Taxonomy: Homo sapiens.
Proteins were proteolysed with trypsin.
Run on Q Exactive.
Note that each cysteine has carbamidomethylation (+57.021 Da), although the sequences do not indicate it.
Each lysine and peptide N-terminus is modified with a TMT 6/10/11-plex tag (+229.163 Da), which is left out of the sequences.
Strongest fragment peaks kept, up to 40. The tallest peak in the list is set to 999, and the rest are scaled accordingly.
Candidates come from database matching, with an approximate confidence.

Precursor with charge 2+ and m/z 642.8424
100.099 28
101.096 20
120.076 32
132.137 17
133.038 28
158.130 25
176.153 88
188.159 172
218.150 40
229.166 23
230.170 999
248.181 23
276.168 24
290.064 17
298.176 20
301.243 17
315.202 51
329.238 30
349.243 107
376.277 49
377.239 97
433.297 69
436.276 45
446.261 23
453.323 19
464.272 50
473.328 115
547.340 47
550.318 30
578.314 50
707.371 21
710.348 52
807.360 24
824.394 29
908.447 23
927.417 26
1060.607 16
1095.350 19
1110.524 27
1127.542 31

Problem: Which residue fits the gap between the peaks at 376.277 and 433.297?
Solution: The gap amounts to 57.020; the matching residue is glycine (G) at residue mass 57.021.

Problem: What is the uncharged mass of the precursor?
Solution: Using (m/z − 1.00728) × 2, the mass is 1283.670 Da.

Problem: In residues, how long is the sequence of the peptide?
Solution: 7 residues long.

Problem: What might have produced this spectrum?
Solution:
1. FSNCNGK	0.99

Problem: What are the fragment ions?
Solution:
230.17,tag ion
349.24,a1
376.28,y1
377.24,b1
433.30,y2
436.28,a2
446.26,b2-H2O
464.27,b2
547.34,y3
550.32,a3
578.31,b3
707.37,y4
908.45,y6

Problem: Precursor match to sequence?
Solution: The calculated m/z comes out at 642.8422, for an error of +0.3 ppm.

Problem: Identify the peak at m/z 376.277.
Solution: The peak at m/z 376.277 is assigned to y1, which represents the last residue (K), charge 1+.